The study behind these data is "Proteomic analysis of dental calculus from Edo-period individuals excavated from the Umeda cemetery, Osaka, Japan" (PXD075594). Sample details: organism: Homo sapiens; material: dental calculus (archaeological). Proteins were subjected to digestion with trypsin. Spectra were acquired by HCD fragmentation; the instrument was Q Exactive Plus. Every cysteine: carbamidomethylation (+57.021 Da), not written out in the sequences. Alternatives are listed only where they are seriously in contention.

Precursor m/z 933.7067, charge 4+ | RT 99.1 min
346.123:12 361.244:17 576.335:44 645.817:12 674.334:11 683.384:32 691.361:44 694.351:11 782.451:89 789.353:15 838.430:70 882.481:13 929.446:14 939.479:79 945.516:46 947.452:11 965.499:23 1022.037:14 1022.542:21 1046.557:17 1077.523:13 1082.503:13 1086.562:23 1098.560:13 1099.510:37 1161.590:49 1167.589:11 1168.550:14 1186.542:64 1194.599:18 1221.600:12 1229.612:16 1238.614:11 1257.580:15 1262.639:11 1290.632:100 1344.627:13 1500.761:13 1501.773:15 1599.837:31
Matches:
1. AADGRVLVYTDEPLVSKDIETDSASCTFDSQLTK (high)
Mods: only the fixed ones
Formula: C159H255N41O60S
Calculated mass: 3730.7884 Da
Error: +2.5 ppm
Share of listed intensity explained: 87%
Cleavages seen: 21 of 33
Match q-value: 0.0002
Neutral mass: 3730.798 Da
Residues whose order the peaks leave open: A1-L7, S16-D18, T21-D22, S30-Q31, L32-K34
Peak identities: [(346.123, "int TDE"), (361.244, "y3"), (576.335, "y5"), (645.817, "b12^2"), (674.334, "y6-NH3"), (683.384, "b7"), (691.361, "y6"), (694.351, "b13^2"), (782.451, "b8"), (838.430, "y7"), (929.446, "precursor-NH3^4"), (939.479, "y8"), (945.516, "b9"), (965.499, "b18^2"), (1022.037, "b19^2"), (1022.542, "b19^2 isotope"), (1046.557, "b10"), (1086.562, "b20^2"), (1099.510, "y9"), (1161.590, "b11"), (1186.542, "y10"), (1194.599, "b22^2"), (1229.612, "b23-NH3^2"), (1257.580, "y11"), (1262.639, "a12"), (1290.632, "b12"), (1500.761, "b14"), (1501.773, "b14 isotope"), (1599.837, "b15")]